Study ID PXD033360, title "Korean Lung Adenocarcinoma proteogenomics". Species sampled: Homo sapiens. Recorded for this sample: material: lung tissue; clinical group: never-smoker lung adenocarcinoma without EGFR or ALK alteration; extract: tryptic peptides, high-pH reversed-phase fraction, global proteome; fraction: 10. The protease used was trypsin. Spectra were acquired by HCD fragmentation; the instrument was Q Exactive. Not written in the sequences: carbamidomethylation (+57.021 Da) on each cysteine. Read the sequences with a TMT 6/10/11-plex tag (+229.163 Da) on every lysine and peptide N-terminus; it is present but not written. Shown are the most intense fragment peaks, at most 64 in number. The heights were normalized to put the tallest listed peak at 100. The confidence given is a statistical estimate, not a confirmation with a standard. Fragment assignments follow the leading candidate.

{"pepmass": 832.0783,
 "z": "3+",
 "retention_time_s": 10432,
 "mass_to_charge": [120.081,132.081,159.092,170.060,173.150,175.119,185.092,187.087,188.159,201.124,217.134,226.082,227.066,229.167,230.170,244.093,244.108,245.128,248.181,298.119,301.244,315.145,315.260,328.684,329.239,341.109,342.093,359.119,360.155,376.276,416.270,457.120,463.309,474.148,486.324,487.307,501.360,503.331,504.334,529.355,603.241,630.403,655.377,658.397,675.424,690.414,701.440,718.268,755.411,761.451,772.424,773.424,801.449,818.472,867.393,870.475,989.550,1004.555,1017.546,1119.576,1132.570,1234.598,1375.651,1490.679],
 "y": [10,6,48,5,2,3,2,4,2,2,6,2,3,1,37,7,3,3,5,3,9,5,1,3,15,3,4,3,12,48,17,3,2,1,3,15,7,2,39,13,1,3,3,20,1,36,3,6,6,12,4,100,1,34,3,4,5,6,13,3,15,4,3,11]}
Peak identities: y1+ at 376.28, y2+ at 504.33, y3+ at 690.41, y4+ at 761.45, y5+ at 818.47, y6+ at 1004.56, y7+ at 1119.58, y8+ at 1234.60, b1+ at 329.24, b2+ at 416.27, b3+ at 529.36, b4+ at 658.40, b5+ at 773.42, b6+ at 870.48, b7+ at 1017.55, b8+ at 1132.57, b10+ at 1375.65, b11+ at 1490.68, y2-H2O+ at 486.32, y2-NH3+ at 487.31, y5-NH3+ at 801.45, b5-H2O+ at 755.41, a1+ at 301.24, a3+ at 501.36, a4+ at 630.40, a7+ at 989.55, int SI at 201.12, int PF-CO at 217.13, int DQ at 244.09, int WG at 244.11, int PF at 245.13, int WQ at 315.15, int DQD at 359.12, int DPF at 360.16, int DQDD at 474.15, int PFDQD at 603.24, int PFDQDD at 718.27, immonium F at 120.08, immonium W at 159.09, cleaved tag at 230.17
Peptide call: VSIEDPFDQDDWGAWQK (0.99)
Monoisotopic mass: 2493.2218 Da | Share of listed intensity explained: 89% | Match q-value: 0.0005 | Taxon: Homo sapiens | Measured neutral mass: 2493.213 Da | Cleavage: one end was not made by the enzyme